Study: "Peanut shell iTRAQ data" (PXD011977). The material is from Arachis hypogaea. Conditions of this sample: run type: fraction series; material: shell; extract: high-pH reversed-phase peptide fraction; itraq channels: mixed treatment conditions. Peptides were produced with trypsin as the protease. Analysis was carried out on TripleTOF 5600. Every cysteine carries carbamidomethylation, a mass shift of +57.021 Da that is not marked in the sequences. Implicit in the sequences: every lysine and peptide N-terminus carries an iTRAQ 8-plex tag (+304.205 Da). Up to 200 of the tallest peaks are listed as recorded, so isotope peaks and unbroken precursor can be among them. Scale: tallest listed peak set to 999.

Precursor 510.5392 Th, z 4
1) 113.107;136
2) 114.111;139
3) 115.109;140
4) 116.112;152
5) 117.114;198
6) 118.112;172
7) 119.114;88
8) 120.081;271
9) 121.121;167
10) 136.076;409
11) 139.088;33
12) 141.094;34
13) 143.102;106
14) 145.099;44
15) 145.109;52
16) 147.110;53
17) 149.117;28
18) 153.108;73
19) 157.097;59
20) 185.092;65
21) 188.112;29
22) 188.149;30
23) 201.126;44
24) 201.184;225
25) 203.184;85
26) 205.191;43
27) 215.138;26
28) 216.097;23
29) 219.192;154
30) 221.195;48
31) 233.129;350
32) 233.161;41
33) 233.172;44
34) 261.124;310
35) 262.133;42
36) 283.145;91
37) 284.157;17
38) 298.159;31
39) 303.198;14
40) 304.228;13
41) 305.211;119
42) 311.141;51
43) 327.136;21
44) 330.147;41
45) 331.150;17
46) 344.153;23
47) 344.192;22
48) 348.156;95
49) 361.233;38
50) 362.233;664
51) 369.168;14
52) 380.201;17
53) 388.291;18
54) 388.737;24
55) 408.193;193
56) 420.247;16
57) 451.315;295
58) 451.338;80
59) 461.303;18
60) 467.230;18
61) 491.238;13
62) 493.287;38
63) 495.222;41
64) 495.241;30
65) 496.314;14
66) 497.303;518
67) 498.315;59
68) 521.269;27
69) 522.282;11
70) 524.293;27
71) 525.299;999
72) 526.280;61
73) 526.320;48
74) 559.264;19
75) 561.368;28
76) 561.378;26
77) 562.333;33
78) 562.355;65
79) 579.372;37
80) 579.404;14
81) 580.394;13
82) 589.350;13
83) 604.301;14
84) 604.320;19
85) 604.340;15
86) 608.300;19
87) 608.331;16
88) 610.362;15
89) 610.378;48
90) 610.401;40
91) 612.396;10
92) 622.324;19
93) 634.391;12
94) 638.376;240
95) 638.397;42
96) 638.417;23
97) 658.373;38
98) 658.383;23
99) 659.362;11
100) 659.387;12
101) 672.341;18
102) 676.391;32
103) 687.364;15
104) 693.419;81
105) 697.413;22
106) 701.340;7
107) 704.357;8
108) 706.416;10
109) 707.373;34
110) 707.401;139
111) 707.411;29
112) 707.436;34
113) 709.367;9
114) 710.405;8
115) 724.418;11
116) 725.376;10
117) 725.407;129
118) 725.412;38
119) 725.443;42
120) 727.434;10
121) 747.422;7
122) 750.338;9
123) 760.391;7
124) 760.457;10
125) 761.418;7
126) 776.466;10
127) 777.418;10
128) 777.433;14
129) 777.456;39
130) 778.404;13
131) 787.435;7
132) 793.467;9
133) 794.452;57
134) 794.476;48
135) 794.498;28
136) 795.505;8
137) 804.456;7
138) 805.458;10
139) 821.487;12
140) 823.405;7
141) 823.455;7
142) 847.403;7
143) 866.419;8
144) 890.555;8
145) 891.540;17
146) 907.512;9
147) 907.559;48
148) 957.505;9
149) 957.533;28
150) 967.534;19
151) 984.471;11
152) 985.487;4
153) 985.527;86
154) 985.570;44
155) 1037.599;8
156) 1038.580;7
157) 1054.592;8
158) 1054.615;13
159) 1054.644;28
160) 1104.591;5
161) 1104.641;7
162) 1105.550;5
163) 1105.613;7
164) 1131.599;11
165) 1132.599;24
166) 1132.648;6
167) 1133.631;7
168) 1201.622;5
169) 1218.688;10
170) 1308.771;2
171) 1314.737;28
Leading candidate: GYISPYFITNQK 99%
Chemical formula: C82[13C]14H147N21[15N]2O25; Theoretical neutral mass: 2038.1349 Da; Precursor mass error: -3.5 ppm; Matched intensity: 66%; Backbone bonds with an ion: 10 of 11; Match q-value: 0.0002; Precursor neutral mass: 2038.128 Da; Order taken from the database: P5-Y6
Ions assigned: reporter 113.107, reporter 114.111, reporter 115.109, reporter 116.112, reporter 117.114, reporter 118.112, reporter 119.114, reporter 121.121, imm. Y 136.076, SP-28 internal 157.097, SP internal 185.092, IT internal 215.138, TN internal 216.097, PY-28 internal 233.129, PY internal 261.124, YF-28 internal 283.145, cleaved tag 305.211, YF internal 311.141, SPY internal 348.156, b1 362.233, y4-18^2+ 388.737, PYF internal 408.193, y1 451.315, SPYF internal 495.222, a2 497.303, b2 525.299, y2-18 561.368, y2-17 562.355, y2 579.372, a3 610.378, PYFIT internal 622.324, b3 638.376, y3-17 676.391, y3 693.419, a4 697.413, b4-18 707.401, b4 725.412, y4-18 776.466, y4-17 777.456, y4 794.476, b5-18 804.456, y5 907.559, a6 957.533, b6-18 967.534, b6 985.527, y6-17 1037.599, y6 1054.615, b7 1132.599, y8 1314.737